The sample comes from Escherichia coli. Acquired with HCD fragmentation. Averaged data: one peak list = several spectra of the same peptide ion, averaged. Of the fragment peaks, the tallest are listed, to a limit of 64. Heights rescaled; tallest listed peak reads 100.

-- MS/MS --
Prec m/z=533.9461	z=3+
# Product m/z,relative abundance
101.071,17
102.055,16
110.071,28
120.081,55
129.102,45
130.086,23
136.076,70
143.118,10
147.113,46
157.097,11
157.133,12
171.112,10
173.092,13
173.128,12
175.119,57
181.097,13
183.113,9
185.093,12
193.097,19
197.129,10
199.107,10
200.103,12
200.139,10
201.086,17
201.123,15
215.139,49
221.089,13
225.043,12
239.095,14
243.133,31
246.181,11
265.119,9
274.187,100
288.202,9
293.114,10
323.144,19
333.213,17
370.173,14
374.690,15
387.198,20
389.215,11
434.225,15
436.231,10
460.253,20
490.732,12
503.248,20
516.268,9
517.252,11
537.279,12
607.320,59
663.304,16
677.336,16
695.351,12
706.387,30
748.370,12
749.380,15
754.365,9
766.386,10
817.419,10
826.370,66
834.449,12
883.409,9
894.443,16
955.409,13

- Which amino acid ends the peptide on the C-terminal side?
  R, arginine.

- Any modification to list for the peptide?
  No.

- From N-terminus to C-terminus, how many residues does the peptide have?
  15 residues.

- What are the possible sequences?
  GHQLTGTAQVFADVR
Posterior probability: 99%

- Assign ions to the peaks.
  Q immonium (101.07) | H immonium (110.07) | F immonium (120.08) | y1 (175.12) | y2 (274.19) | b3 (323.14) | b8-H2O^2 (374.69) | y3 (389.22) | b4 (436.23) | y4 (460.25) | b5 (537.28) | y5 (607.32) | b7-H2O (677.34) | b7 (695.35) | y6 (706.39) | b8-H2O (748.37) | b8 (766.39) | y7-NH3 (817.42) | y7 (834.45) | b9 (894.44)

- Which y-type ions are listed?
  y1, y2, y3, y4, y5, y6 and y7.

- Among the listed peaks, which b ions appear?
  b3, b4, b5, b7, b8 and b9.